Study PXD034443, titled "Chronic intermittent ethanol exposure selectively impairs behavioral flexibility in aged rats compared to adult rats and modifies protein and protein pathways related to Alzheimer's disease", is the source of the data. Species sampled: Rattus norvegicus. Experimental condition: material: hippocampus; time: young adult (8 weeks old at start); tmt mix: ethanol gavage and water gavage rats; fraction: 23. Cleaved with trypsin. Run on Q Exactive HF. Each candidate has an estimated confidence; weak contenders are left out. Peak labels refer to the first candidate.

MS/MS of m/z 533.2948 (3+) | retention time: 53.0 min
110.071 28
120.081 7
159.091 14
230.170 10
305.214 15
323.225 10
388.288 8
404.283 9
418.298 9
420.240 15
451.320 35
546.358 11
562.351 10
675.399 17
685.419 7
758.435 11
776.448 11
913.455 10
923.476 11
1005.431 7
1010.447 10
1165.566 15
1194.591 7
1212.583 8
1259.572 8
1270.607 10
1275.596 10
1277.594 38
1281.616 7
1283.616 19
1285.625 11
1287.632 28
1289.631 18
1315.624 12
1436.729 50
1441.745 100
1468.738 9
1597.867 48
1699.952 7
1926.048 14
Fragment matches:
451.320: y1 +K[+304.2071]
685.419: y3 +FS
923.476: y5 +TD[+21.9819]
1194.591: y8 +AAE
404.283: b1 +[+304.2071]-V
546.358: b3 +AA
675.399: b4 +E
776.448: b5 +T
913.455: b6 +D[+21.9819]
758.435: b5-H2O
1597.867: precursor
120.081: imm F
305.214: cleaved tag
Possible sequences: {"[+304.2071]-VAAETDFSK[+304.2071], carrying a sodium ion in place of a proton (+21.982 Da) at an undetermined site": "90%"}
Neutral mass: 1596.863 Da